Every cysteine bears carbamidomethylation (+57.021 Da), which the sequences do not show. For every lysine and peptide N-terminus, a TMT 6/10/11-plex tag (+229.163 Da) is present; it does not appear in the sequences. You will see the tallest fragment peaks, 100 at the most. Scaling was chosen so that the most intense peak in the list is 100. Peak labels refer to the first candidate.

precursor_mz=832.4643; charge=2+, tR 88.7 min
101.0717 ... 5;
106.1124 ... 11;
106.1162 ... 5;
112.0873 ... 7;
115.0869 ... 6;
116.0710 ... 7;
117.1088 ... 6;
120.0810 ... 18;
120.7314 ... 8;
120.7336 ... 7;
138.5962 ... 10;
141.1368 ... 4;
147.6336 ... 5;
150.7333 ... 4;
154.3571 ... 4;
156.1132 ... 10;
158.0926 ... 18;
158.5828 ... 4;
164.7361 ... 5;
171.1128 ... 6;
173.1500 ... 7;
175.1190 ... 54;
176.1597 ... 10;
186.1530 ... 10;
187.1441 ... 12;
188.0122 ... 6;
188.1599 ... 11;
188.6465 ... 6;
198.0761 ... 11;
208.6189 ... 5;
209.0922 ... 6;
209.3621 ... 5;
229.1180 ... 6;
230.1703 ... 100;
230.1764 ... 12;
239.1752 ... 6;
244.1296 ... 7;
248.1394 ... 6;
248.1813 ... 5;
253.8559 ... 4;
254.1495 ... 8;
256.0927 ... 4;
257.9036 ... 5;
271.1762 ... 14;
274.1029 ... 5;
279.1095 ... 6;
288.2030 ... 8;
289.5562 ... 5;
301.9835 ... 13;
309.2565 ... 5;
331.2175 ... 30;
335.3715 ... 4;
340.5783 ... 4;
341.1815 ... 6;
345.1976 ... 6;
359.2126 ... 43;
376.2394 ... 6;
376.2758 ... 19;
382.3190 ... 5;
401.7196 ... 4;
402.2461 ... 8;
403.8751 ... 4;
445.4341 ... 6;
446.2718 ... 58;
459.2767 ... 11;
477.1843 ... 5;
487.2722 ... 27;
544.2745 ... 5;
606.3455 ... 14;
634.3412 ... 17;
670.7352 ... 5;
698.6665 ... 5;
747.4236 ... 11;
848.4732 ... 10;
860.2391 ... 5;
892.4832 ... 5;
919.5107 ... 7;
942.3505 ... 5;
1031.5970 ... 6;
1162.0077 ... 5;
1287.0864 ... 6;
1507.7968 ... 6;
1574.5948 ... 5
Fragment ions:
175.12,y1 +R
288.20,y2 +L
446.27,y4 +GT
359.21,b1 +E
487.27,b2 +Q
634.34,b3 +F
747.42,b4 +L
848.47,b5 +T
919.51,b6 +A
158.09,y1-NH3
271.18,y2-NH3
544.27,y5-NH3
331.22,a1
459.28,a2
606.35,a3
244.13,TAA internal
256.09,DGT-H2O internal
274.10,DGT internal
101.07,imm Q
112.09,imm R-NH3
120.08,imm F
230.17,intact tag
Putative peptide: EQFLTAALDGTLR
Confidence: 99%
Next best: n/a
Elemental formula: C71[13C]4H123N18[15N]O23
Calculated mass: 1662.9144 Da
Explained intensity: 54%
Bond coverage: 9 of 12
Species: Drosophila melanogaster

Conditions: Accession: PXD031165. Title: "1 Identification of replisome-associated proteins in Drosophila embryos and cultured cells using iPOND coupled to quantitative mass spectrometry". Derived from Drosophila melanogaster. Recorded for this sample: material: whole embryos; time: 3-5 h after egg laying (post-MZT); extract: iPOND streptavidin pull-down of EdU-labelled nascent chromatin; multiplexed conditions: EdU pulse and thymidine chase replicates. Proteins were subjected to digestion with trypsin. The fragmentation method was HCD.